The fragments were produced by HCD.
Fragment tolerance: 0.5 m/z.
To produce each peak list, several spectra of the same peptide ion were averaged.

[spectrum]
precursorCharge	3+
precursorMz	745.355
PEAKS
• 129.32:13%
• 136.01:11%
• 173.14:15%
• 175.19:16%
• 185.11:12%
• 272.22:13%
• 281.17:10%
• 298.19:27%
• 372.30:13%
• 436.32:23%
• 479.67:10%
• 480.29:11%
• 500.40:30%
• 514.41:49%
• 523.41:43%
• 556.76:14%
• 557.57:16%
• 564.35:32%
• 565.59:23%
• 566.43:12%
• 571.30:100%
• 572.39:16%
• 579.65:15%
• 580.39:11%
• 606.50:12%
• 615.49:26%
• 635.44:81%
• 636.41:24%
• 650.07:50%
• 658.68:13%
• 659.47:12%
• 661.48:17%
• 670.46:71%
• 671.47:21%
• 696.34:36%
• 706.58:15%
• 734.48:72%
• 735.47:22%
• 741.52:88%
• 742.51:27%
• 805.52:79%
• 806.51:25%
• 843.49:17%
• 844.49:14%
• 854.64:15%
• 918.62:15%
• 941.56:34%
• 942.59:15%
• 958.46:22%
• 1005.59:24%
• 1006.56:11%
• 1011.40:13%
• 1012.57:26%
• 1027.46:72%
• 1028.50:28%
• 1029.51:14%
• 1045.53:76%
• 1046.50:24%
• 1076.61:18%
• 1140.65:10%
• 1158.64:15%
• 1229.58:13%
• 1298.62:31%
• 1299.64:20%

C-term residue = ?
Arginine, i.e. R.

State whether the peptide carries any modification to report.
The answer is yes: carbamidomethylation on C1 and oxidation on M19.

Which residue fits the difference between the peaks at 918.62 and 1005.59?
The observed gap, 86.97, agrees with the residue mass of serine (S), 87.03.

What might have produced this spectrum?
{"C[+57.0215]HPLGMFDSIASLAVAQNM[+15.9949]R": "99%"}

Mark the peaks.
| m/z | ion |
|---|---|
| 635.44 | y_5+ |
| 805.52 | y_7+ |
| 1045.53 | b_9+ |
| 1027.46 | b_9-H2O+ |
| 734.48 | y_6+ |
| 650.07 | b_12-H2O++ |
| 523.41 | b_9++ |
| 696.34 | b_6+ |
| 564.35 | y_4+ |
| 1298.62 | b_12-H2O+ |
| 1028.50 | b_9-H2O+ iso1 |
| 298.19 | b_2+ |
| 615.49 | b_11++ |
| 806.51 | y_7+ iso1 |
| 1005.59 | y_9+ |
| 1046.50 | b_9+ iso1 |
| 636.41 | y_5+ iso1 |
| 436.32 | y_3+ |
| 958.46 | b_8+ |
| 735.47 | y_6+ iso1 |
| 1299.64 | b_12-H2O+ iso1 |
| 1076.61 | y_10+ |
| 843.49 | b_7+ |
| 175.19 | y_1+ |
| 918.62 | y_8+ |
| 1158.64 | b_10+ |
| 706.58 | b_13-H2O++ |
| 1229.58 | b_11+ |
| 606.50 | b_11-H2O++ |
| 1006.56 | y_9+ iso1 |

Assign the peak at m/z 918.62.
It is y_8+ at m/z 918.62: the last 8 residues (LAVAQNMR), charge 1+.

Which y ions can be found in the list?
y1, y3, y4, y5, y6, y7, y8, y9 and y10.